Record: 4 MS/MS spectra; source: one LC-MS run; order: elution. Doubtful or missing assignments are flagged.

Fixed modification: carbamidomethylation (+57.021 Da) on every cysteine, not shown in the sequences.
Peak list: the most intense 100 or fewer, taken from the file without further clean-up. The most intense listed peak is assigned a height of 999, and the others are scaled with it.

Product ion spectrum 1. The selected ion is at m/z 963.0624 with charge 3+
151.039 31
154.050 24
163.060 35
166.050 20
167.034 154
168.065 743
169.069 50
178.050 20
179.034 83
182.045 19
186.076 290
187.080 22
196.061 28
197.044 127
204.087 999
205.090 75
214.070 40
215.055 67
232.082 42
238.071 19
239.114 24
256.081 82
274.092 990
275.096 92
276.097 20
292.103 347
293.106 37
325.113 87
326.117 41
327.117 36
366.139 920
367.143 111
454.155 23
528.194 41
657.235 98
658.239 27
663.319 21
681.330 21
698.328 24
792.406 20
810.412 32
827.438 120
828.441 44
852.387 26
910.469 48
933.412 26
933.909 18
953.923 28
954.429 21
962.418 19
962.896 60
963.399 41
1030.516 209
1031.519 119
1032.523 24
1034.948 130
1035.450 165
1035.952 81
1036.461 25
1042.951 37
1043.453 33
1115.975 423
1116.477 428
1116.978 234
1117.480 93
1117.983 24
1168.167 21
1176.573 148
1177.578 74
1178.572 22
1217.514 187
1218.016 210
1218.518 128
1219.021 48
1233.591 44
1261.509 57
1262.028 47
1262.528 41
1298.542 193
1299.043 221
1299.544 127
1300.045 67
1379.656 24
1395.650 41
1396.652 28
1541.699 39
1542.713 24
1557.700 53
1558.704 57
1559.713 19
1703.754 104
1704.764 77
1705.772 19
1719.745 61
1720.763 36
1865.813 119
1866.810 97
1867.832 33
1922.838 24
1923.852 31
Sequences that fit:
#1 THAN[Glycan:HexNAc4Hex5Fuc1NeuAc1]GSIK - 0.90
Cleavages seen: 2 of 7
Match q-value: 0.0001
Ion assignments:
239.114,b2
681.330,b7
663.319,b7-H2O
168.065,oxonium HexNAc-2H2O
186.076,oxonium HexNAc-H2O
204.087,oxonium HexNAc
274.092,oxonium NeuAc-H2O
292.103,oxonium NeuAc
366.139,oxonium HexHexNAc
528.194,oxonium Hex2HexNAc
657.235,oxonium HexHexNAcNeuAc
698.328,Y3^2
827.438,Y0
1030.516,Y1
1176.573,Y1+Fuc
1233.591,Y2
1379.656,Y2+Fuc
1395.650,Y3
1557.700,Y4
1719.745,Y5
169.069,oxonium HexNAc-2H2O isotope
187.080,oxonium HexNAc-H2O isotope
205.090,oxonium HexNAc isotope
275.096,oxonium NeuAc-H2O isotope
276.097,oxonium NeuAc-H2O 2nd isotope
293.106,oxonium NeuAc isotope
367.143,oxonium HexHexNAc isotope
658.239,oxonium HexHexNAcNeuAc isotope
828.441,Y0 isotope
1031.519,Y1 isotope
1032.523,Y1 2nd isotope
1177.578,Y1+Fuc isotope
1178.572,Y1+Fuc 2nd isotope
1396.652,Y3 isotope
1558.704,Y4 isotope
1559.713,Y4 2nd isotope
1720.763,Y5 isotope

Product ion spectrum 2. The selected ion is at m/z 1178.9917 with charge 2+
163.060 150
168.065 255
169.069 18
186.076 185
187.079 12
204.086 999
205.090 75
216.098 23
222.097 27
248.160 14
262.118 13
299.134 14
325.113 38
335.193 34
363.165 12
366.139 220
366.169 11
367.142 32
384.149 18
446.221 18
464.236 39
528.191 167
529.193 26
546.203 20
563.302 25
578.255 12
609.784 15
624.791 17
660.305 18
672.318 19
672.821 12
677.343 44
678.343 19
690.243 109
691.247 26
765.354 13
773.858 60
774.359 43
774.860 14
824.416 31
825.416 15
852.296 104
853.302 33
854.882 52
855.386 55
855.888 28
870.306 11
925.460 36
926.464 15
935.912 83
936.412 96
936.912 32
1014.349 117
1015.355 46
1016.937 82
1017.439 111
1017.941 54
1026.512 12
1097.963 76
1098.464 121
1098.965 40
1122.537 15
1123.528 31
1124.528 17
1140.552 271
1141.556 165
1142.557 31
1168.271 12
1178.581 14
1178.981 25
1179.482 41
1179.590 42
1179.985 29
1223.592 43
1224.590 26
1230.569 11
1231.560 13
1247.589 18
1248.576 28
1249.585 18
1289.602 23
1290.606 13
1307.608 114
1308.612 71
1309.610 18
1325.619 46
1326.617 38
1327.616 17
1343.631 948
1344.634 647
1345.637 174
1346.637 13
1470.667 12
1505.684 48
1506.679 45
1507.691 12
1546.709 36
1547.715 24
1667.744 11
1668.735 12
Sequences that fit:
#1 N[Glycan:HexNAc2Hex5]TTFNVESTK - 0.90
Cleavages seen: 8 of 9
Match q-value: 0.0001
Ion assignments:
248.160,y2
335.193,y3
464.236,y4
563.302,y5
677.343,y6
824.416,y7
925.460,y8
1026.512,y9
216.098,b2
578.255,b5
446.221,y4-H2O
299.134,b3-H2O
660.305,b6-NH3
168.065,oxonium HexNAc-2H2O
186.076,oxonium HexNAc-H2O
204.086,oxonium HexNAc
366.139,oxonium HexHexNAc
528.191,oxonium Hex2HexNAc
672.318,Y1^2
773.858,Y2^2
854.882,Y3^2
935.912,Y4^2
1016.937,Y5^2
1140.552,Y0
1343.631,Y1
1546.709,Y2
262.118,FN internal
363.165,TFN internal
169.069,oxonium HexNAc-2H2O isotope
187.079,oxonium HexNAc-H2O isotope
205.090,oxonium HexNAc isotope
367.142,oxonium HexHexNAc isotope
529.193,oxonium Hex2HexNAc isotope
672.821,Y1^2 isotope
678.343,y6 isotope
774.359,Y2^2 isotope
774.860,Y2^2 2nd isotope
825.416,y7 isotope
855.386,Y3^2 isotope
855.888,Y3^2 2nd isotope
926.464,y8 isotope
936.412,Y4^2 isotope
936.912,Y4^2 2nd isotope
1017.439,Y5^2 isotope
1017.941,Y5^2 2nd isotope
1141.556,Y0 isotope
1142.557,Y0 2nd isotope
1344.634,Y1 isotope
1345.637,Y1 2nd isotope
1346.637,Y1 3rd isotope
1547.715,Y2 isotope

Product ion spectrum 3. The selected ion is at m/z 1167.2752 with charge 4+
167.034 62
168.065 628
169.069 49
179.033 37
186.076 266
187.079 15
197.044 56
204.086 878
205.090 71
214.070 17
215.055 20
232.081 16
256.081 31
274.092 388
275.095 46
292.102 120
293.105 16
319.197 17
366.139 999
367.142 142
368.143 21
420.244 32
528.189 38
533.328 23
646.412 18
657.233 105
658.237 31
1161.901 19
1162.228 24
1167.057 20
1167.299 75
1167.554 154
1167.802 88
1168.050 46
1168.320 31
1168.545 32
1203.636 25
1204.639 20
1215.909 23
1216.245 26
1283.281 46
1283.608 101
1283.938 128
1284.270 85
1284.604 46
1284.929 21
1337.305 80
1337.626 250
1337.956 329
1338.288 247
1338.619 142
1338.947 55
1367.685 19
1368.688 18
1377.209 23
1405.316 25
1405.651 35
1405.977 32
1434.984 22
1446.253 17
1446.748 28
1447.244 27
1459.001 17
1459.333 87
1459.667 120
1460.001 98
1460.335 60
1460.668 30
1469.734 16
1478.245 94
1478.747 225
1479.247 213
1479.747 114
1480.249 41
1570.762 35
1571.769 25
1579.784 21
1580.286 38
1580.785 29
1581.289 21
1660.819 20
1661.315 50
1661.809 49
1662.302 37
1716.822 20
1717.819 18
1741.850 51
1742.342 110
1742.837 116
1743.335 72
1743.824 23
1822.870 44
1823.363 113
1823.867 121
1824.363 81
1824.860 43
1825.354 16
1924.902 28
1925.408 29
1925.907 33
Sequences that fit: no peptide assigned

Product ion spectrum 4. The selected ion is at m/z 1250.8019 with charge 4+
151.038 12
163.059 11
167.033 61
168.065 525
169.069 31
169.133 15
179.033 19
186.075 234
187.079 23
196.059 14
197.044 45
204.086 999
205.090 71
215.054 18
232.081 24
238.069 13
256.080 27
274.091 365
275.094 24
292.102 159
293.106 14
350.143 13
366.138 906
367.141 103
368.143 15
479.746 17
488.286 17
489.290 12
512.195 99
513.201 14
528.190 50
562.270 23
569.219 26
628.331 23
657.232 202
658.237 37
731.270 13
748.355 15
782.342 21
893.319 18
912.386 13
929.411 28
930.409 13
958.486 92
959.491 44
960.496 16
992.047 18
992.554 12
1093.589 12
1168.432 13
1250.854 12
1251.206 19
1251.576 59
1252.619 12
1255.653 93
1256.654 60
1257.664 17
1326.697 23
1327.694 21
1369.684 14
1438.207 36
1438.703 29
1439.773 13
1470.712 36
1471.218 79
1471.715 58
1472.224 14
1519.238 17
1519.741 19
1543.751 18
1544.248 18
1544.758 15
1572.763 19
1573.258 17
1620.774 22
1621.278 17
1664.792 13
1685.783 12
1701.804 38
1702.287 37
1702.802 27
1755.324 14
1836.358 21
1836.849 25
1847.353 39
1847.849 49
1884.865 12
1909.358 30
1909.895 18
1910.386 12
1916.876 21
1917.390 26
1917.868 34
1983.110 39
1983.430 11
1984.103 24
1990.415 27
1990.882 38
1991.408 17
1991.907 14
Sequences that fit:
#1 NPNNDQVFPN[Glycan:HexNAc5Hex5Fuc1NeuAc1]GTLAPSIPIWGGSWR - 0.90
Cleavages seen: 8 of 24
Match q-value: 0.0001
Ion assignments:
562.270,y5
748.355,y6
958.486,y8
479.746,y8^2
1255.653,y11
628.331,y11^2
1326.697,y12
1439.773,y13
782.342,b7
929.411,b8
912.386,b8-NH3
168.065,oxonium HexNAc-2H2O
186.075,oxonium HexNAc-H2O
204.086,oxonium HexNAc
274.091,oxonium NeuAc-H2O
292.102,oxonium NeuAc
366.138,oxonium HexHexNAc
512.195,oxonium HexHexNAcFuc
528.190,oxonium Hex2HexNAc
657.232,oxonium HexHexNAcNeuAc
1470.712,Y1^2
1543.751,Y1+Fuc^2
169.069,oxonium HexNAc-2H2O isotope
187.079,oxonium HexNAc-H2O isotope
205.090,oxonium HexNAc isotope
275.094,oxonium NeuAc-H2O isotope
293.106,oxonium NeuAc isotope
367.141,oxonium HexHexNAc isotope
368.143,oxonium HexHexNAc 2nd isotope
513.201,oxonium HexHexNAcFuc isotope
658.237,oxonium HexHexNAcNeuAc isotope
930.409,b8 isotope
959.491,y8 isotope
960.496,y8 2nd isotope
1256.654,y11 isotope
1257.664,y11 2nd isotope
1327.694,y12 isotope
1471.218,Y1^2 isotope
1471.715,Y1^2 2nd isotope
1472.224,Y1^2 3rd isotope
1544.248,Y1+Fuc^2 isotope
1544.758,Y1+Fuc^2 2nd isotope

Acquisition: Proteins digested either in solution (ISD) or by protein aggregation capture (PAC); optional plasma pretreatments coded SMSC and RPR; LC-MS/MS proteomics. Digestion protease: trypsin. Precursors were fragmented using HCD.